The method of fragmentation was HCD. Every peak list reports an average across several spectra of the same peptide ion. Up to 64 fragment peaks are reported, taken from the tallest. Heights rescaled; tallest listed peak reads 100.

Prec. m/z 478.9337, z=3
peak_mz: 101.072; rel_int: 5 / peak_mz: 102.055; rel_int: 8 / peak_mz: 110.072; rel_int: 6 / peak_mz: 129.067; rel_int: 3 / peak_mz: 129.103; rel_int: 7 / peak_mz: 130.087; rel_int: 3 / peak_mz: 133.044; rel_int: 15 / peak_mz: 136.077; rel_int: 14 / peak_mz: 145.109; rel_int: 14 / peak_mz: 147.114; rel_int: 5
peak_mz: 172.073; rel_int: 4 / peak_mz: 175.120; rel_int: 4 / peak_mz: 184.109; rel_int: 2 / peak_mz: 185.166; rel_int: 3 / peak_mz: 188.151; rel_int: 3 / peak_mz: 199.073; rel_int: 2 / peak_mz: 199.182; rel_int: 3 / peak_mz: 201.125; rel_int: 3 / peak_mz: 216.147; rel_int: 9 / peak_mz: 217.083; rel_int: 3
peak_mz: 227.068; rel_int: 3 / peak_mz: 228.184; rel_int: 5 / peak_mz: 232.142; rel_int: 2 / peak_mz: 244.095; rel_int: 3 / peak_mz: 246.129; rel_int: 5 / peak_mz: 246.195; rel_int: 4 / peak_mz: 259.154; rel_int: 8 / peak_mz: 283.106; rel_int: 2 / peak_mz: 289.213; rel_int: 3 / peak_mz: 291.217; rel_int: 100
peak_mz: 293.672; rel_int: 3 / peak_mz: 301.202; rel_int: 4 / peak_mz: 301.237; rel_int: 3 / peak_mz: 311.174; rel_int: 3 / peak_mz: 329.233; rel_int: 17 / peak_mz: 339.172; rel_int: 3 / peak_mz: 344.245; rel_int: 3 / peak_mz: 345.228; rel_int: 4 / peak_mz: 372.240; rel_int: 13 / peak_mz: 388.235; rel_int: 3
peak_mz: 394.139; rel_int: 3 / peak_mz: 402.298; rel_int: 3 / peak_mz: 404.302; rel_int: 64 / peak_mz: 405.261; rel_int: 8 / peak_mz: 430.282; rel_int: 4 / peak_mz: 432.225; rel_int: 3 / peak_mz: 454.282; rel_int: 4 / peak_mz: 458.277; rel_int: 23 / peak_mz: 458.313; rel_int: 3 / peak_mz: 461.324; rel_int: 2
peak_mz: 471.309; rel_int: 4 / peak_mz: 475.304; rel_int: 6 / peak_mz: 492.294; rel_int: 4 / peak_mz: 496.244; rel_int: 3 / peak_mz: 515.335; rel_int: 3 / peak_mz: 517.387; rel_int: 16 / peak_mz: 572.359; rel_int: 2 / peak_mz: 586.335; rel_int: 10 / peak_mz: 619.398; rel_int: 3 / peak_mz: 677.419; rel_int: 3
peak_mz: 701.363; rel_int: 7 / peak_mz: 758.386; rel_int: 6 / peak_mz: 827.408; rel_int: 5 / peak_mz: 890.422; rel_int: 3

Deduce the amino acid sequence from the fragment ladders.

Precursor neutral mass is 1433.779 Da (m/z 478.9337, charge state 3+).

y ladder from the C-terminus, baseline water + proton = 19.018:
y1 291.217: +272.199 = K(+144.10)
y2 404.302: +113.085 = L/I
y3 517.387: +113.085 = L/I
y? 677.419: +160.032 = a mass that would fit C + G
Delta (MH+ - last y): 757.37 = residues left unassigned

The b-ion series, read from the N-terminus, with a start of 1.007 (one proton):
b1 216.147: +215.140 = A with the terminal +144.10
b2 329.233: +113.086 = L/I
b3 458.277: +129.044 = E
b4 586.335: +128.058 = Q
b5 701.363: +115.028 = D
b6 758.386: +57.023 = G

Partial sequence: (itraq4)-ALEQDG[160.032 Da]LLK(itraq4). Leu and Ile weigh the same, so both are written L.

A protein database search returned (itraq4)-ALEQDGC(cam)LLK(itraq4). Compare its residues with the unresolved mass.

- C(cam): calculated 160.031, observed 160.032
Total: 1433.779 Da calculated, 1433.779 Da from the precursor.

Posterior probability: 0.99
Annotated peaks:
ion	m/z
imm(Q)	101.072
imm(E)	102.055
imm(C(cam))	133.044
intact tag	145.109
a(1)	188.151
b(1)	216.147
internal-QD	244.095
y(1)	291.217
a(2)	301.237
b(2)	329.233
y(2)	404.302
a(3)	430.282
b(3)	458.277
y(3)	517.387
b(4)	586.335
y(4)	677.419
b(5)	701.363
b(6)	758.386